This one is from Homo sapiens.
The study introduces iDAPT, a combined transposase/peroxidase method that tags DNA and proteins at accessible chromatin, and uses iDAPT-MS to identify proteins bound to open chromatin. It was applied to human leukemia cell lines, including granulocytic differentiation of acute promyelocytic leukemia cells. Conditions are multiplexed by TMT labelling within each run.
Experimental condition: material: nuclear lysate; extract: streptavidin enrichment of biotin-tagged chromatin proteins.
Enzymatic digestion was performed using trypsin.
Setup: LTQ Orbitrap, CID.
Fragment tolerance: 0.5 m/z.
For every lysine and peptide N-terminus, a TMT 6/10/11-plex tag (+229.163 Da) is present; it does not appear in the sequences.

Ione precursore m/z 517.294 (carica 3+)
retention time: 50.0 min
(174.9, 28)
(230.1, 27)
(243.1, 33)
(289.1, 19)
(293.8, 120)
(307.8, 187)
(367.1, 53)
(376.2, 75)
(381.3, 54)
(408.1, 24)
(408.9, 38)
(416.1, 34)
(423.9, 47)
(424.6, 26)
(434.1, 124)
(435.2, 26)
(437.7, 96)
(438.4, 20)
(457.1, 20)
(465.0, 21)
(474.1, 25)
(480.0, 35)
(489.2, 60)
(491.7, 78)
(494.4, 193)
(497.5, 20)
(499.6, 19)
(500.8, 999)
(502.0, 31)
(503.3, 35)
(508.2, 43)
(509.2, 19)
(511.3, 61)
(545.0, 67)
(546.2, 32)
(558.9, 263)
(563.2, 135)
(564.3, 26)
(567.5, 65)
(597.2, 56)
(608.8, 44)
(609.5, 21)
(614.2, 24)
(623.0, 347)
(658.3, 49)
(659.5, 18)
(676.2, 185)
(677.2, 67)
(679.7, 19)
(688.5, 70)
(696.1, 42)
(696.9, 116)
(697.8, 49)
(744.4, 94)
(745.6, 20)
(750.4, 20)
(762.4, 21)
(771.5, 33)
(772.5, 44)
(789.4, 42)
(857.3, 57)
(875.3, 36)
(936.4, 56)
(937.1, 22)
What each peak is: 174.9 y1+; 434.1 y3+; 563.2 y4+; 676.2 y5+; 789.4 y6+; 936.4 y7+; 307.8 b3++; 437.7 b5++; 494.4 b6++; 558.9 b7++; 623.0 b8++; 597.2 b3-NH3+; 744.4 b4-NH3+; 435.2 y3+ 13C; 564.3 y4+ 13C; 677.2 y5+ 13C; 745.6 b4-NH3+ 13C
Likeliest peptide: RVEFILEQMR, 99%
Monoisotopic mass: 1548.8649 Da
Matched intensity: 40%
Bonds covered: 7 of 9
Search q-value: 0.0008
Source protein: 26S proteasome non-ATPase regulatory subunit 12 (PSMD12, O00232)
Protein positions: 182-191
Organism: Homo sapiens
Termini: one end was not made by the enzyme
Residues whose order the peaks leave open: R1-E3